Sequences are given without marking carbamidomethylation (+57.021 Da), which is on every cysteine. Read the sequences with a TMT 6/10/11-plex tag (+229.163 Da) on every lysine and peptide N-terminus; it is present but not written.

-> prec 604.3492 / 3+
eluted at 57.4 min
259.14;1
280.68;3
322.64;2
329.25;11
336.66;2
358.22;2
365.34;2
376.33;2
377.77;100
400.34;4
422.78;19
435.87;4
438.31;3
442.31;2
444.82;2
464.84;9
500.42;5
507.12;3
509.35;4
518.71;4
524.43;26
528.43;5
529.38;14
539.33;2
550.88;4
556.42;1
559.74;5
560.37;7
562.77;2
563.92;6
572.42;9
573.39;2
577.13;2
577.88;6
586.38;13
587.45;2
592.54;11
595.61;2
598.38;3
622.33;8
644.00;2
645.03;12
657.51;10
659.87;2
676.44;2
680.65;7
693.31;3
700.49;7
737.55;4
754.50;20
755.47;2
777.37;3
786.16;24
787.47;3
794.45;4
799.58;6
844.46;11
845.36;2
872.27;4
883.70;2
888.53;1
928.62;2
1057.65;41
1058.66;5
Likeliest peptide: QSGVVVEEPPPSK (99%)
Modifications: only the fixed ones | Chemical formula: C75[13C]8H137N17[15N]2O25 | Error: +0.9 ppm | Intensity explained: 52% | Backbone bonds with an ion: 8 of 12 | Protein: Cyclin-dependent kinase 12 (CDK12, Q9NYV4) | Location: 1052-1064 | Taxon: Homo sapiens | Neutral mass: 1810.026 Da | Residues the ladder does not order: S2-V5, P11-S12
Annotation: y5++ = 377.77; b8+ = 1057.65; y5+ = 754.50; b8++ = 529.38; y4++ = 329.25; y4+ = 657.51; b7++ = 464.84; y3+ = 560.37; b5+ = 700.49; b9++ = 577.88; b6+ = 799.58; b8+ iso1 = 1058.66; y5-NH3+ = 737.55; b6++ = 400.34; b1+ = 358.22; b7+ = 928.62; y1+ = 376.33; y6++ = 442.31; y5+ iso1 = 755.47

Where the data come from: Sample species: Homo sapiens. Recorded for this sample: run type: fraction series; strain: Jurkat; material: cells; health: T-cell acute lymphoblastic leukemia cell line; time: 4 hours; tmt channels: vehicle (DMSO) x3, ALV1 1 µM, ALV2 1 µM; fraction: 13. Digested with trypsin. Peptides were fragmented with CID and the spectra were recorded on Orbitrap Fusion Lumos. Fragment masses are of low resolution, good to about 0.5 m/z.